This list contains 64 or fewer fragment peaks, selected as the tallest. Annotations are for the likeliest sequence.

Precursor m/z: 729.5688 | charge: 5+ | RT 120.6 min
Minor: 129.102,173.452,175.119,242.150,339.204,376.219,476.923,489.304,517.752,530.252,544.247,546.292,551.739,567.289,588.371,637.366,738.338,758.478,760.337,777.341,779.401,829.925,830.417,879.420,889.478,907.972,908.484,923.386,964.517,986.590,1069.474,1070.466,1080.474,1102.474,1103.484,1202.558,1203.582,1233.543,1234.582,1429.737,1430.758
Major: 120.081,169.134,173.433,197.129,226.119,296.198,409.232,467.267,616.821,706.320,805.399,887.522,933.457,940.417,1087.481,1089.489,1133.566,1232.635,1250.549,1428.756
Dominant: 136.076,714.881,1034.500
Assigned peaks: {"175.12": "y1 +R", "409.23": "y3 +PH", "546.29": "y4 +H", "706.32": "y5 +C[Carbamidomethyl]", "805.40": "y6 +V", "933.46": "y7 +Q", "1034.50": "y8 +T", "517.75": "y8 2+", "1133.57": "y9 +V", "567.29": "y9 2+", "1232.64": "y10 +V", "616.82": "y10 2+", "1428.76": "y12 +PV", "714.88": "y12 2+", "476.92": "y12 3+", "779.40": "y13 2+ +E", "829.93": "y14 2+ +T", "907.97": "y16 2+ +GV", "964.52": "y17 2+ +L", "940.42": "b8", "1087.48": "b9 +F", "544.25": "b9 2+", "1250.55": "b10 +Y", "738.34": "b12 2+ +PQ", "923.39": "b8-NH3", "1069.47": "b9-H2O", "1070.47": "b9-NH3", "169.13": "int PV-CO", "197.13": "int PV", "226.12": "int PQ", "242.15": "int QL", "296.20": "int PVV", "339.20": "int PQL", "637.37": "int PQLQLG", "120.08": "immonium F", "136.08": "immonium Y"}
Top hit: QEHPGLDYFYPQLQLGVTEPVVVTQVC[Carbamidomethyl]HPHR (confidence 0.99)
Chemical formula: C165H247N45O47S; Monoisotopic mass: 3642.8042 Da; Matched intensity: 69%; Species: Mus musculus; Observed mass: 3642.808 Da; Order taken from the database: Q1-Y8, P11-Q12, L13-Q14, G16-V17, P20-V21, P29-H30

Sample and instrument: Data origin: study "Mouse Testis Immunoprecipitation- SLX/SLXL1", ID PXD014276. Material from Mus musculus was analysed. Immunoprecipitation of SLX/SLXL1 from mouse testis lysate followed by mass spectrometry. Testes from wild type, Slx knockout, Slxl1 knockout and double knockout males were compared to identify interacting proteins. Sample details: material: testis lysate; treatment: SLX/SLXL1 antibody immunoprecipitation. Digested with trypsin. Fragmentation: HCD.